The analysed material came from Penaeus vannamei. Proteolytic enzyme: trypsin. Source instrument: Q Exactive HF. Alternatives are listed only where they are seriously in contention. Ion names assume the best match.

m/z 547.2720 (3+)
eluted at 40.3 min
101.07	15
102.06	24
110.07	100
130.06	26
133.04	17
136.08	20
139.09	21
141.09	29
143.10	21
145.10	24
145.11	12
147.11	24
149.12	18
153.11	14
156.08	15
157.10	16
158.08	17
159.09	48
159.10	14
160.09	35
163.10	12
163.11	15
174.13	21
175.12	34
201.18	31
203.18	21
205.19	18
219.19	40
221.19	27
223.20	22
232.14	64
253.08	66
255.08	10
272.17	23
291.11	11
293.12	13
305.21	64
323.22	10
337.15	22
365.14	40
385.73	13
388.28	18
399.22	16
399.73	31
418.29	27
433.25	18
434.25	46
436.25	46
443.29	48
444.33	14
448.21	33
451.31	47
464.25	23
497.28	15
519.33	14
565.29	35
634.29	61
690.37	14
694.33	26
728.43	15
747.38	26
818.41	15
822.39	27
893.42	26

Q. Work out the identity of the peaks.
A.
- y1 +R, 175.12
- y2 +G, 232.14
- y4 +TD, 448.21
- y5 +W, 634.29
- y6 +L, 747.38
- y7 +A, 818.41
- b1 +(+304.21)-M, 436.25
- b2 +E, 565.29
- b3 +E, 694.33
- b4 +Q, 822.39
- b5 +A, 893.42
- imm(Q), 101.07
- imm(E), 102.06
- imm(W), 159.09

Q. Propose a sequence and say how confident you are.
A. (+304.21)-MEEQALWTDGR [high]

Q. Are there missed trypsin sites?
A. No site was missed.

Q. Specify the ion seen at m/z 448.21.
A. At m/z 448.21: y4, corresponding to the last 4 residues (TDGR), charge 1+.